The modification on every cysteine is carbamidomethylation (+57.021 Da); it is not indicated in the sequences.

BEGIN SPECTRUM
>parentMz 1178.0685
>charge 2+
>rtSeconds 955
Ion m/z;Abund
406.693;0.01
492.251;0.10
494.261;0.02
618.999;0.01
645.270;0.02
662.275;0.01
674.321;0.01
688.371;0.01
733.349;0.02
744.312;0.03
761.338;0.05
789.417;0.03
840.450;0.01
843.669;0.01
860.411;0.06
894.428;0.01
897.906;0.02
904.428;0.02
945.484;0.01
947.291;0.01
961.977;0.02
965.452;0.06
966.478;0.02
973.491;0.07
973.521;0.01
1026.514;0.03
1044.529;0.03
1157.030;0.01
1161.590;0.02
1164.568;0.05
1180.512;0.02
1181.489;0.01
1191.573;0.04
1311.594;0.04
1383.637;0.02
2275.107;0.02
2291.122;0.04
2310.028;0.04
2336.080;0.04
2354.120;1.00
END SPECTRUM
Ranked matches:
1. W(diox)VDTQVVLAM(ox)PYDTPVPGYR: strong, 85%
Chemical formula: C107H159N25O33S
Calculated monoisotopic mass: 2354.1253 Da
Intensity explained: 29%
Observed mass: 2354.122 Da
Stretches of unproven order: W1-D3, T4-Q5, P11-Y12, P15-V16, P17-R20
Annotation: 492.251 y4, 662.275 b5, 688.371 y6, 733.349 a6, 744.312 b6-NH3, 761.338 b6, 789.417 y7, 860.411 b7, 904.428 y8, 961.977 y17++, 973.491 b8, 1026.514 b9-H2O, 1044.529 b9, 1164.568 y10, 1191.573 b10, 1311.594 y11

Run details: The sample comes from Homo sapiens. Protease for the digest: trypsin. Fragment spectra were generated by CID and measured on timsTOF Pro.